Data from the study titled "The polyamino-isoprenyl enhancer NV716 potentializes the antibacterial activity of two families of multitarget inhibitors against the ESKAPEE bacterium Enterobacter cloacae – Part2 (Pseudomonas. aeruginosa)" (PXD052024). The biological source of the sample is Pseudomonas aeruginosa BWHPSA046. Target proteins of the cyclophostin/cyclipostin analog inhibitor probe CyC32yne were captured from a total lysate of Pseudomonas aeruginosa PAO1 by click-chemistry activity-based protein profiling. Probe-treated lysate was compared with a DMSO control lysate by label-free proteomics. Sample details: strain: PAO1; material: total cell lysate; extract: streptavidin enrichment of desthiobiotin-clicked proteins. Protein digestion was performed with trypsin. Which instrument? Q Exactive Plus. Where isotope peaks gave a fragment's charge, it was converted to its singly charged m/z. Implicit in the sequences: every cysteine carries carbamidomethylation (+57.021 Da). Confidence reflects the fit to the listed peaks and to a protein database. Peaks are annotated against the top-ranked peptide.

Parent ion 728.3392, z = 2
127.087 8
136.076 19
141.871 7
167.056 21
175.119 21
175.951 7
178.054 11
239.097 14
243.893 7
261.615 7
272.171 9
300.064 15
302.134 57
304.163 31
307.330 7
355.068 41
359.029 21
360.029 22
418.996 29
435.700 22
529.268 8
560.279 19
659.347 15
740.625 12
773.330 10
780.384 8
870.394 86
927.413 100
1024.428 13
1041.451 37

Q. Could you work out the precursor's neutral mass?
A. 1454.664 Da, found by subtracting 1.00728 from the m/z and multiplying the difference by 2.

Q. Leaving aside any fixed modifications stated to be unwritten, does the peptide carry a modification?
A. No reportable modification.

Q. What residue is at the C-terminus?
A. R, that is, arginine.

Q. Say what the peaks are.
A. y1+ +R = 175.119, y2+ +E = 304.163, y7+ = 773.330, y8+ +P = 870.394, y8++ = 435.700, y9+ +G = 927.413, y10+ +N = 1041.451, b3+ +VSD = 302.134, b5+ +LN = 529.268, y10-NH3+ = 1024.428

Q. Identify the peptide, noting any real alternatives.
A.
1. VSDLNGPGPEADER: confident, 99%

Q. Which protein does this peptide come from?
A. Phosphofructokinase (pfkB, A0A077JRY5), residues 102 to 115 (shared; other genes: 2).

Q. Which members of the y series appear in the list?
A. y1, y2, y7, y8, y9 and y10.

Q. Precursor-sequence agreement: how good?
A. The calculated m/z is 728.3392, so the error is +0.1 ppm.